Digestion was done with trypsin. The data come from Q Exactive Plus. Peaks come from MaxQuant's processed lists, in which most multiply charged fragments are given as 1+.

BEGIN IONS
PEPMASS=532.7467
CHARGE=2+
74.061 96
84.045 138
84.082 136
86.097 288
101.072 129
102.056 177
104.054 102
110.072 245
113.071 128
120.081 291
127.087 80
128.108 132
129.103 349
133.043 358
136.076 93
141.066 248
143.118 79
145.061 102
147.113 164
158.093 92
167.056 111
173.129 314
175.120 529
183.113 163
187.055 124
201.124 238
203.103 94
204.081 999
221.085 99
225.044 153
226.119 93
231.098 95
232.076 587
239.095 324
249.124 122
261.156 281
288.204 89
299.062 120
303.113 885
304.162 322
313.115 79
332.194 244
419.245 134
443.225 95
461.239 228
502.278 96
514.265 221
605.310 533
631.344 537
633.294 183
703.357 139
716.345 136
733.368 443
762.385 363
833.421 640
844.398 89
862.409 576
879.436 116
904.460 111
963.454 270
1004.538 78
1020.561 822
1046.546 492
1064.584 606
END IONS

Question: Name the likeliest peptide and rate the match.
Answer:
- C(+57.02)AAMGIEANK	secure

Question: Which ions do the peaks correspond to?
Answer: y(1) 147.113 | y(2) 261.156 | y(3) 332.194 | y(4) 461.239 | y(6) 631.344 | y(7) 762.385 | y(8) 833.421 | y(9) 904.460 | b(2) 232.076 | b(3) 303.113 | y(1)-H2O 129.103 | y(4)-H2O 443.225 | a(1) 133.043 | a(2) 204.081 | imm(E-H2O) 84.045 | imm(K-NH3) 84.082 | imm(L/I) 86.097 | imm(E) 102.056 | imm(M) 104.054

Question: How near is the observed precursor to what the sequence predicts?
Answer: Compared with the calculated m/z (532.7468), the error amounts to -0.2 ppm.

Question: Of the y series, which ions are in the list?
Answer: y1, y2, y3, y4, y6, y7, y8 and y9.